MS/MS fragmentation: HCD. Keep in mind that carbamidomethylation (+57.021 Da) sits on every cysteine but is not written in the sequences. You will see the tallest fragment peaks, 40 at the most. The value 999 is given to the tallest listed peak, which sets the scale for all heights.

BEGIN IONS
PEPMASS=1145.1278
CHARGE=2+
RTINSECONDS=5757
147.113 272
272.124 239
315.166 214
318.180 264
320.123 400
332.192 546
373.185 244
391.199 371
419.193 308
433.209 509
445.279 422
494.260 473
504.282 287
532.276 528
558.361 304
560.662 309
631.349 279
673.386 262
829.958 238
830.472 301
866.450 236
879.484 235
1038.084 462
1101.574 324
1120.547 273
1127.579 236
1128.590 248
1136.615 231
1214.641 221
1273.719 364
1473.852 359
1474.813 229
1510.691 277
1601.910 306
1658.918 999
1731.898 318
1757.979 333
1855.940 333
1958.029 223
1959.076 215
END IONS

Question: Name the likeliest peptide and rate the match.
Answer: VDGFLVGGASLKPEFVDIINAK
Certainty: 0.99
Next best: none

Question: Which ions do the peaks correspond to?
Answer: {"147.113": "y1", "272.124": "b3", "315.166": "y3-NH3", "318.180": "int GFL", "320.123": "int DGF", "332.192": "y3", "391.199": "a4", "419.193": "b4", "433.209": "int DGFL", "445.279": "y4", "504.282": "a5", "532.276": "b5", "558.361": "y5", "631.349": "b6", "673.386": "y6", "829.958": "y16^2", "866.450": "b17^2", "879.484": "y17^2", "1038.084": "y20^2", "1128.590": "y10-NH3", "1136.615": "prec-NH3^2", "1273.719": "y11", "1473.852": "y13", "1601.910": "y15", "1658.918": "y16", "1731.898": "b17", "1757.979": "y17"}

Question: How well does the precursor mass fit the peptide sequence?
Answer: The error is -0.3 ppm relative to the theoretical m/z of 1145.1281.

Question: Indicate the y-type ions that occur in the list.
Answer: y1, y3, y4, y5, y6, y11, y13, y15, y16, y17 and y20.

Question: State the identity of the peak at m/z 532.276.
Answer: The annotation at m/z 532.276 is b5, which stands for the first 5 residues (VDGFL), charge 1+.